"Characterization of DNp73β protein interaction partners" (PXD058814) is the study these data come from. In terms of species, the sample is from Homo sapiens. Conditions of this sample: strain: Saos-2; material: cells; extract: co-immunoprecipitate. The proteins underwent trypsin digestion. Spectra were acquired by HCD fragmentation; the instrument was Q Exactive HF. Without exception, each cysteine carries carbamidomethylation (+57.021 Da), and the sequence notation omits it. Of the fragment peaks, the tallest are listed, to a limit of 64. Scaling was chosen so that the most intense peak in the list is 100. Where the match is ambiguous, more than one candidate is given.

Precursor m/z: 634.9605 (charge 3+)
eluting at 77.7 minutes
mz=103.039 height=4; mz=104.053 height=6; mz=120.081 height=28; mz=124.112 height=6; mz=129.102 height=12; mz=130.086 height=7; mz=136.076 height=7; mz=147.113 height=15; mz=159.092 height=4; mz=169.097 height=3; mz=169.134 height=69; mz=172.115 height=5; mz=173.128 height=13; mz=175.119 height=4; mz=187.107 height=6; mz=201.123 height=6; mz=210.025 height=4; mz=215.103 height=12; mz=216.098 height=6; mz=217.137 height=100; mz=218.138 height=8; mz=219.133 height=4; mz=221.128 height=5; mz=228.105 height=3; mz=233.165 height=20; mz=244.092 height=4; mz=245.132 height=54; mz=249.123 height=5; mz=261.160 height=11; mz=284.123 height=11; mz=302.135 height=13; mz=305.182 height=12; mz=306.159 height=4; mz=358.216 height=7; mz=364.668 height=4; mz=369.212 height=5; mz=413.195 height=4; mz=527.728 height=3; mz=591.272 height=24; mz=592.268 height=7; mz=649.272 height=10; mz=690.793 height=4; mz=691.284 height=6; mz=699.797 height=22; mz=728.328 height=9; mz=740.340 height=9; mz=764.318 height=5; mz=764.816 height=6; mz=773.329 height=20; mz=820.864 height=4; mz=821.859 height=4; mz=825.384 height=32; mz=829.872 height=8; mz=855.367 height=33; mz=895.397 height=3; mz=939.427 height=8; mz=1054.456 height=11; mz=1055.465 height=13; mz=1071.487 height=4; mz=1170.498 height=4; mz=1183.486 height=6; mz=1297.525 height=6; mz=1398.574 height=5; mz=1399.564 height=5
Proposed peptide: IMLFTNEDNPHGNDSAK
Confidence: 99%
Runners-up: none found
Elemental formula: C80H123N23O29S
Calculated mass: 1901.8578 Da
Explained intensity: 68%
Backbone bonds with an ion: 13 of 16
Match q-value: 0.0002
Protein match: X-ray repair cross-complementing protein 6 (XRCC6, P12956)
Protein positions: 166-182
Organism: Homo sapiens
Neutral mass: 1901.860 Da
Residues the ladder does not order: G12-D14, S15-A16
What each peak is:
147.113	y1
305.182	y3
591.272	y6
728.328	y7
364.668	y7 2+
825.384	y8
413.195	y8 2+
939.427	y9
1054.456	y10
527.728	y10 2+
1183.486	y11
1297.525	y12
649.272	y12 2+
1398.574	y13
699.797	y13 2+
773.329	y14 2+
829.872	y15 2+
895.397	y16 2+
245.132	b2
358.216	b3
129.102	y1-H2O
130.086	y1-NH3
201.123	y2-NH3
690.793	y13-H2O 2+
691.284	y13-NH3 2+
764.318	y14-H2O 2+
764.816	y14-NH3 2+
820.864	y15-H2O 2+
217.137	a2
216.098	TN internal
221.128	FT-CO internal
233.165	LF-CO internal
244.092	NE internal
249.123	FT internal
261.160	LF internal
104.053	immonium M
120.081	immonium F
218.138	a2 M+1
1055.465	y10 M+1